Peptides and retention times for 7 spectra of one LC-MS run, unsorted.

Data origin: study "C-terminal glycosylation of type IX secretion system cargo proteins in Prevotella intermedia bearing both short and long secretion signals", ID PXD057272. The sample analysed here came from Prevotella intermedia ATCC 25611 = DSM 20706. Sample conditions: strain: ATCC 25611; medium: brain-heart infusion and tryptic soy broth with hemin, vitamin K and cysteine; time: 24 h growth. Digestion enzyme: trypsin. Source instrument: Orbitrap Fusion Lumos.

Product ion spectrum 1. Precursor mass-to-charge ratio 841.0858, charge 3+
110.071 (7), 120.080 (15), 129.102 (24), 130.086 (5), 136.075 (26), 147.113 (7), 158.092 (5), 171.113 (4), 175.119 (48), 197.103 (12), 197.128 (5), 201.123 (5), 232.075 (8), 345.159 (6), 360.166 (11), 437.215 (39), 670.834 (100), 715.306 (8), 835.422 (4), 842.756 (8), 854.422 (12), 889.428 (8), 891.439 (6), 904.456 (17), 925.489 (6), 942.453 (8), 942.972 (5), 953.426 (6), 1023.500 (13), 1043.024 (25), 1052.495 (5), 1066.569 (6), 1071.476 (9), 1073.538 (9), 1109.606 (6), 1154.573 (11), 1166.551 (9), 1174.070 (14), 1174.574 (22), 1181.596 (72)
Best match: GRYVYTNVIDLREQVYDFDR
Estimated confidence: 99%
Peak labels: y10 2+ 670.834, b10 1181.596, y1 175.119, y3 437.215, imm. Y 136.075, b17 2+ 1043.024, b19 2+ isotope 1174.574, imm. F 120.080, b19 2+ 1174.070, y16 2+ 1023.500, b2-NH3 197.103, b7 854.422, b3-NH3 360.166, y18 2+ 1154.573, y8 1071.476, y5 715.306, y14 2+ 891.439, b9 1066.569, y1-NH3 158.092
Elution time: 42.7 minutes

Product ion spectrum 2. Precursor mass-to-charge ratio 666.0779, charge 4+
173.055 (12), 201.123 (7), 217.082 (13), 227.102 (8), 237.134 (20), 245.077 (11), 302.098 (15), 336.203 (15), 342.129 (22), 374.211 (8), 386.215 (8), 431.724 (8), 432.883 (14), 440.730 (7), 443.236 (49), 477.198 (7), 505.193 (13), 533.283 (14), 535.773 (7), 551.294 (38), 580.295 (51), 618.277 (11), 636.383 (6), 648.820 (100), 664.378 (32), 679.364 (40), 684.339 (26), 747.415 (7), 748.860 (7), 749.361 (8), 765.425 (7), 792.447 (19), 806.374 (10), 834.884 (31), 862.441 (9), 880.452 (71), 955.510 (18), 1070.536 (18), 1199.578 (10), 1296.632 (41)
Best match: VHVGSALTDLGDEAPEDYIVHGPNR
Estimated confidence: 99%
Peak labels: y11 2+ 648.820, b9 880.452, y5 580.295, y4 443.236, y11 1296.632, y6 679.364, b6 551.294, b7 664.378, y15 2+ 834.884, y12 2+ 684.339, internal PED 342.129, b2 237.134, y7 792.447, y9 1070.536, y8 955.510, internal GDE 302.098, b3 336.203, y11 3+ 432.883, b6-H2O 533.283, internal TD 217.082, internal PEDY 505.193, internal GD 173.055, internal DE 245.077, internal PEDYI 618.277, y14 2+ 806.374, y10 1199.578, b9-H2O 862.441, b8-H2O 2+ 374.211, internal PE 227.102, y13 2+ isotope 749.361, y3 386.215, b9-H2O 2+ 431.724, b8-H2O 747.415, b8 765.425, y13 2+ 748.860, b9 2+ 440.730, y9 2+ 535.773, a7 636.383
Elution time: 40.9 minutes

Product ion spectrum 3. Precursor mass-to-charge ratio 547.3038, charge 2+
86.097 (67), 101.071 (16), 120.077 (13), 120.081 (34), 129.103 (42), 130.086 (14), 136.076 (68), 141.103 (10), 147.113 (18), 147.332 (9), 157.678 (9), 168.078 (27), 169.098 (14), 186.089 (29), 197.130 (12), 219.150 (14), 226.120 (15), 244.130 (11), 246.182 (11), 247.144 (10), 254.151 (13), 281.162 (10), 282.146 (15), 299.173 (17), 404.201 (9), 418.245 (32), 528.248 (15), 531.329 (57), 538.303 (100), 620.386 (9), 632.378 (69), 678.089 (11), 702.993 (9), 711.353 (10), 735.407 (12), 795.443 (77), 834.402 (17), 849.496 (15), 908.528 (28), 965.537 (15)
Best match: QGIYTLSGVR
Estimated confidence: 99%
Peak labels: p-H2O 2+ 538.303, y7 795.443, y6 632.378, imm. Y 136.076, imm. L/I 86.097, y5 531.329, y4 418.245, b2 186.089, y8 908.528, b2-H2O 168.078, b3 299.173, a1 101.071, internal SGV-H2O 226.120, b3-NH3 282.146, internal SGV 244.130, b3-H2O 281.162
Elution time: 33.1 minutes

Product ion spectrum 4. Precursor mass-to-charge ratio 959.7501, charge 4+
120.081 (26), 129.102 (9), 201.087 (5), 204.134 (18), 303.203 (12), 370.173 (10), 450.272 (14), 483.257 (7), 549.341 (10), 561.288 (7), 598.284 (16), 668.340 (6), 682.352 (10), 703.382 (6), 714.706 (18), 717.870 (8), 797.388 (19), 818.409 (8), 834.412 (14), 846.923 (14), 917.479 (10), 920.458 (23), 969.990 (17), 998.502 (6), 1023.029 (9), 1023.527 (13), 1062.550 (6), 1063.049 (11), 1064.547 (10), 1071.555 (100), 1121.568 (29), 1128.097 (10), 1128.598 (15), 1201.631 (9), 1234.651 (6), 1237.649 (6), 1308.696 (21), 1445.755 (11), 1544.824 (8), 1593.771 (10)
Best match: TKGGM[Oxidation]IVDVFGIEAFLPGSQIDVHPIRDYDVFVGK
Estimated confidence: 99%
Peak labels: y19 2+ 1071.555, b11 1121.568, imm. F 120.081, y11 1308.696, y2 204.134, y19 3+ 714.706, internal PGSQID 598.284, y20 2+ isotope 1128.598, y4 450.272, b20-H2O 2+ 1023.527, y3 303.203, y12 1445.755, y19-NH3 2+ 1063.049, b10 1064.547, b9 917.479, y20 2+ 1128.097, y5 549.341, b13 2+ 682.352, internal PGSQ 370.173, y18 2+ 1023.029, y1-H2O 129.102, y21 2+ 1201.631, y13 1544.824, b14 2+ 717.870, b8 818.409, internal PGSQI 483.257, b11 2+ 561.288, y19-H2O 2+ 1062.550, b7 703.382, b12 1234.651, internal EA 201.087
Elution time: 53.8 minutes

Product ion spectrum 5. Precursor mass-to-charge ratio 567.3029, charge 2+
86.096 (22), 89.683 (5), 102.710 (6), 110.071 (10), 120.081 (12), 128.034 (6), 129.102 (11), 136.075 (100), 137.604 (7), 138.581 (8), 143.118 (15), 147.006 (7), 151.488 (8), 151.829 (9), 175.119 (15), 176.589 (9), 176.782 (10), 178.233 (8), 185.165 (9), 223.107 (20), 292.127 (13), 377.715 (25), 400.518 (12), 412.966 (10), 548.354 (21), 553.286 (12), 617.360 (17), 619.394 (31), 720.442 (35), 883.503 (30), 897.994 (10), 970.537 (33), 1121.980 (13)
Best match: YSYTAFILR
Estimated confidence: 99%
Peak labels: imm. Y 136.075, y6 720.442, y8 970.537, y5 619.394, y7 883.503, imm. L/I 86.096, y4 548.354, a2 223.107, y1 175.119, imm. F 120.081
Elution time: 43.3 minutes

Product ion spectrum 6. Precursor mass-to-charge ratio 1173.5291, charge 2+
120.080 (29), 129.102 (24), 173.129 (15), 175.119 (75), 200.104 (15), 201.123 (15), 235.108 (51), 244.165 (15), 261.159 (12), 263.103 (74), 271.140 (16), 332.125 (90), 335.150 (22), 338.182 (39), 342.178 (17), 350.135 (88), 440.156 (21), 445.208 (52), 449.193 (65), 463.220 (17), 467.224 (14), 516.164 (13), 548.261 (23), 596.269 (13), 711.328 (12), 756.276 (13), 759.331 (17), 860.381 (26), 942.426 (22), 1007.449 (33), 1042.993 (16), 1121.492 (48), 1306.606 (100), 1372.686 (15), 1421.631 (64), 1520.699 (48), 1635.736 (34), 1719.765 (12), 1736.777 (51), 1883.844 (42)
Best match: DFSLFTDVDGKNFTYEEYR
Estimated confidence: 99%
Peak labels: y10 1306.606, b3-H2O 332.125, b3 350.135, y1 175.119, b2 263.103, y11 1421.631, b4-H2O 445.208, a2 235.108, y14 1736.777, y12 1520.699, y8 1121.492, y15 1883.844, y2 338.182, y13 1635.736, y7 1007.449, imm. F 120.080, y6 860.381, y15 2+ 942.426, y5 759.331, b4 463.220, internal SL-CO 173.129, internal SL 201.123, y3 467.224, y4 596.269, internal LF 261.159, b6 711.328
Elution time: 49.2 minutes

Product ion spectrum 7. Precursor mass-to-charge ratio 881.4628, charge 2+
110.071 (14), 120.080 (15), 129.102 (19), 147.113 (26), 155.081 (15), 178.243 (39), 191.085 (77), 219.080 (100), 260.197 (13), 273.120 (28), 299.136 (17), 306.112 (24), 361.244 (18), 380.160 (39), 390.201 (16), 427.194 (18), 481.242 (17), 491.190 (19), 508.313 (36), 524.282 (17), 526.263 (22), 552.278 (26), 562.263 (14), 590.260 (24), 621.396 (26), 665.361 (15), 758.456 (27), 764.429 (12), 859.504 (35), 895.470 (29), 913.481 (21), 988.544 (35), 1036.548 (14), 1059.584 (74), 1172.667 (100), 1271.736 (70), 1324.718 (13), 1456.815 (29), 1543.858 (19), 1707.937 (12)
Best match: M[Oxidation]ASGQVLAETHLFTIK
Estimated confidence: 99%
Peak labels: b2 219.080, y10 1172.667, a2 191.085, y9 1059.584, y11 1271.736, y4 508.313, y7 859.504, y8 988.544, y13 1456.815, internal SGQ 273.120, y6 758.456, y1 147.113, y5 621.396, b3 306.112, b6 590.260, b6-CH4SO 526.263, y1-H2O 129.102, y14 1543.858, b5 491.190, b5-CH4SO 427.194, y3 361.244, internal ETHL 481.242, b4-CH4SO 299.136, b2-CH4SO 155.081, imm. F 120.080, imm. H 110.071, b11-H2O 2+ 562.263, y2 260.197
Elution time: 39.3 minutes